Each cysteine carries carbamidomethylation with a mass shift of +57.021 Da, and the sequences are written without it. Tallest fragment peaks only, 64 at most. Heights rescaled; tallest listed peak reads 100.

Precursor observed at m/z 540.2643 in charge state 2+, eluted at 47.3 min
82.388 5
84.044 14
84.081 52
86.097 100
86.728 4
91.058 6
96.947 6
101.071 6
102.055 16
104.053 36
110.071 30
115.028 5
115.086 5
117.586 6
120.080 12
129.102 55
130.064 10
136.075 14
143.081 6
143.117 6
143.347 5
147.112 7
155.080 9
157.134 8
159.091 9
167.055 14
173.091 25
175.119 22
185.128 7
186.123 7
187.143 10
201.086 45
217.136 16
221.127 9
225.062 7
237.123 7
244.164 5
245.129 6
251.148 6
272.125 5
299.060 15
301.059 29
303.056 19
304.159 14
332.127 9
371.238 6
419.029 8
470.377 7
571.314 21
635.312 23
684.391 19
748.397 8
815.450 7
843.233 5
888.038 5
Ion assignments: 84.044 = immonium E-H2O; 86.097 = immonium L/I; 102.055 = immonium E; 104.053 = immonium M; 173.091 = a2; 175.119 = y1; 201.086 = b2; 332.127 = b3; 371.238 = y3-CH4SO; 571.314 = y5-CH4SO; 635.312 = y5; 748.397 = y6
Likeliest peptide: AEMLAELM(+15.99)R - strong, 90%
PTMs: oxidation on M8
Elemental formula: C44H78N12O15S2
Calculated mass: 1078.5151 Da
Precursor error: -1.0 ppm
Share of listed intensity explained: 40%
Bond coverage: 4 of 8
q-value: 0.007
Source protein: UDP-N-acetylmuramate--L-alanine ligase (murC, A0A0K2G878)
Location: 131-139
Species: Nitrospira moscoviensis

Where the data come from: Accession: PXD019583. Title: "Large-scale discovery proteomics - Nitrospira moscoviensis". Sample source (organism): Nitrospira moscoviensis. Experimental condition: run type: fraction series; strain: M-1; genome: NZ_CP011801.1; material: cells; medium: NOB mineral salts medium with nitrite; setting: membrane bioreactor, steady state; extract: soluble protein fraction, high pH reversed-phase fractionated; fraction: high pH fraction 5. Proteins were proteolysed with trypsin. The instrument was Q Exactive.